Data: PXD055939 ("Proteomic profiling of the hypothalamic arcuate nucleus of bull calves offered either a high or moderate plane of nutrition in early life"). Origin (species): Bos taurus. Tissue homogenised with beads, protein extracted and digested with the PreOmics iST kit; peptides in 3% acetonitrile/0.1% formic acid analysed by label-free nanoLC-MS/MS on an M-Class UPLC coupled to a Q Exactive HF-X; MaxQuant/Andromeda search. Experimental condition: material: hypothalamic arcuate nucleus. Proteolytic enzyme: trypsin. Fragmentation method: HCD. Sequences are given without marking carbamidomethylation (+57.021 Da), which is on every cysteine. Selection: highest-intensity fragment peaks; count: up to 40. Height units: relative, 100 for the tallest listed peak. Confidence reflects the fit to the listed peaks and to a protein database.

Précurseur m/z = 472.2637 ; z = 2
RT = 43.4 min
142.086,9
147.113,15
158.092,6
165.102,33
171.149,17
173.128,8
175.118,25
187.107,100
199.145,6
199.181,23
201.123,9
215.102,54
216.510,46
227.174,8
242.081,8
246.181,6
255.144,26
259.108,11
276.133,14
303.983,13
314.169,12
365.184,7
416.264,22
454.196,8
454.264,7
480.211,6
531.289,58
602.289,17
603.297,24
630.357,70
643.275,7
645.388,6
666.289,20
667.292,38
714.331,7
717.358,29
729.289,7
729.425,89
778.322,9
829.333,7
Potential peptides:
* DVVVDIQR, 99%
Modified residues: none
Molecular formula: C40H70N12O14
Theoretical neutral mass: 942.5134 Da
Precursor error: -0.6 ppm
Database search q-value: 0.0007
Protein: Nuclear migration protein nudC (NUDC, Q17QG2)
Residues: 198-205
Species: Bos taurus
Neutral mass: 942.513 Da
Interpreted peaks: 158.092 y1-17, 171.149 internal VV-28, 175.118 y1, 187.107 a2, 199.145 internal VV, 215.102 b2, 314.169 b3, 416.264 y3, 531.289 y4, 630.357 y5, 729.425 y6